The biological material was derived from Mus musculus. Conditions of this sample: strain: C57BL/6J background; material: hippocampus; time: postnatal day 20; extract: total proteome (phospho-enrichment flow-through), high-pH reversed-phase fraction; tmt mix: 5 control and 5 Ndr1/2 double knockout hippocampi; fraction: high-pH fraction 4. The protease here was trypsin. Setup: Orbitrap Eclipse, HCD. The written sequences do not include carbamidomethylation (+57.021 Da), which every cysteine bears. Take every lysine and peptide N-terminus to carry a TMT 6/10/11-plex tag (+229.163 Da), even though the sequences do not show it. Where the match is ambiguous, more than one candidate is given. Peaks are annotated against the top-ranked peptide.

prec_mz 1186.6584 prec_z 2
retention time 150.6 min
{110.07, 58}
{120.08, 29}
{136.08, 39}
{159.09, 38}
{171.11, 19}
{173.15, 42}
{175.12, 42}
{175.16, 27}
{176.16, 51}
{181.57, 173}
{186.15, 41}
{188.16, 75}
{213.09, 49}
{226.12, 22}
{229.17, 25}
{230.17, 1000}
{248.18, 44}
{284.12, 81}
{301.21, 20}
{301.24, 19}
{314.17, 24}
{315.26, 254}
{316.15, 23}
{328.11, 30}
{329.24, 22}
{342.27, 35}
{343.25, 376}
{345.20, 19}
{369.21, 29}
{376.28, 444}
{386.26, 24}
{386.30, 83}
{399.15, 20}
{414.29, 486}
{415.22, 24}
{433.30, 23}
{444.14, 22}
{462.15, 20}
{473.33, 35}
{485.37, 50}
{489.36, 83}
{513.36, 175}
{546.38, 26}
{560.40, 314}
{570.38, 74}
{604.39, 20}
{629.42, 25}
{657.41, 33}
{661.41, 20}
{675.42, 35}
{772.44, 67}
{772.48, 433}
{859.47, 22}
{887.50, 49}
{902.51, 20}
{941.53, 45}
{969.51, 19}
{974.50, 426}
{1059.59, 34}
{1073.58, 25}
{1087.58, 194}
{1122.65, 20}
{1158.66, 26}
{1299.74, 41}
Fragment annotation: 376.28 y1 +K, 489.36 y2 +L, 560.40 y3 +A, 675.42 y4 +D, 772.48 y5 +P, 887.50 y6 +D, 1073.58 y7 +W, 343.25 b1 +I, 414.29 b2 +A, 513.36 b3 +V, 570.38 b4 +G, 657.41 b5 +S, 772.44 b6 +D, 859.47 b7 +S, 974.50 b8 +D, 1087.58 b9 +L, 1299.74 b11 +VI, 315.26 a1, 386.30 a2, 485.37 a3, 629.42 a5, 1059.59 a9, 171.11 int(AV), 213.09 int(DP), 284.12 int(PDA), 316.15 int(SDL), 328.11 int(DPD), 399.15 int(DPDA), 415.22 int(SDLV), 159.09 W immonium, 230.17 whole tag
Candidate: IAVGSDSDLVIWDPDALK (99%)
Share of listed intensity explained: 81%
Source protein: Dihydropyrimidinase-related protein 3 (Dpysl3, Q62188)
Protein's organism: Mus musculus